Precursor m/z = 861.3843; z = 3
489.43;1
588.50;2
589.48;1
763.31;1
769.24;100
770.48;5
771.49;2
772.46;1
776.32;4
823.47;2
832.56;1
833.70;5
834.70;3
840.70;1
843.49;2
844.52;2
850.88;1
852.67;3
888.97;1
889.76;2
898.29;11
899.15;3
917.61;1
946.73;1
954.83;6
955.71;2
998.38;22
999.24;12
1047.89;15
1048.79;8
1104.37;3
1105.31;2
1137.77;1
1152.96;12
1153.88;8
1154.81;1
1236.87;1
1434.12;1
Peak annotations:
mz,ion
776.32,y12 2+
833.70,y13 2+ +D
898.29,y14 2+ +E
954.83,y15 2+ +I
998.38,y16 2+ +S
1047.89,y17 2+ +V
1104.37,y18 2+ +I
1152.96,y19 2+ +P
Best hit: DYPIVSIEDPFDQDDWEHYAK
Confidence in the match: good, 90%
Modifications: none
Elemental formula: C118H160N26O40
Bond coverage: 8 of 20
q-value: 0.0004
Residues whose order the peaks leave open: D1-Y2, P10-K21

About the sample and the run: The analysed material came from Selaginella moellendorffii. Sample details: run type: fraction series; material: green tissue; extract: native protein extract, size exclusion chromatography; fraction: SEC fraction 30. Proteins were subjected to digestion with trypsin. The instrument was Orbitrap Fusion Lumos. Fragment masses are of low resolution, good to about 0.5 m/z.